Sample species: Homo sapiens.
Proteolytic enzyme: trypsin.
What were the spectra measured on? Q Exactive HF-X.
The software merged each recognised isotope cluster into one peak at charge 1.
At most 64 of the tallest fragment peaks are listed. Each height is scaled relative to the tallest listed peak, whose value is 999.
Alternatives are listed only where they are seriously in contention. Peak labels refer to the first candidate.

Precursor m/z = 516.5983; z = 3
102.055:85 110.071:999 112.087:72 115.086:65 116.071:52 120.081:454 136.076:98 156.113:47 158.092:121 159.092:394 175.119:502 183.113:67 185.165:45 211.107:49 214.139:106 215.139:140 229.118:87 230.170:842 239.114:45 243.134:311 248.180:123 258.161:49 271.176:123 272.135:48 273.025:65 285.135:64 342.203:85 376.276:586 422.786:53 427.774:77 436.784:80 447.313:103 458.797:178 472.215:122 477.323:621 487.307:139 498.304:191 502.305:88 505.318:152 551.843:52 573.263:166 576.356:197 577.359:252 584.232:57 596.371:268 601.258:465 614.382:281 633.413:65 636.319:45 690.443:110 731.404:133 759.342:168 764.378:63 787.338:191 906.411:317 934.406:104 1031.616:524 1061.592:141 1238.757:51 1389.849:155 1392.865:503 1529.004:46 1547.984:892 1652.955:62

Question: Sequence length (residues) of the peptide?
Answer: It has 10 residues.

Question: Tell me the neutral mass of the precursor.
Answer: 1546.773 Da, where the mass equals 3 times (m/z − 1.00728).

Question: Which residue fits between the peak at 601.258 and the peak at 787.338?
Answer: Subtraction gives 186.080, which matches the residue mass of tryptophan (W) (186.079).

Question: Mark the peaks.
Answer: y_1 376.276; y_2 477.323; y_3 614.382; b_2 272.135; b_4 472.215; b_5 601.258; b_6 787.338; b_7 934.406; y_3-H2O 596.371; b_5-NH3 584.232; a_5 573.263; a_6 759.342; a_7 906.411; E immonium 102.055; H immonium 110.071; R-NH3 immonium 112.087; F immonium 120.081; W immonium 159.092; whole tag 230.170

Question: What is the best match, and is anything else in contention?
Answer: RDAEEWFHTK[TMT6plex]
Est. probability: 0.99

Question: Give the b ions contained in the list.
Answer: b2, b4, b5, b6 and b7.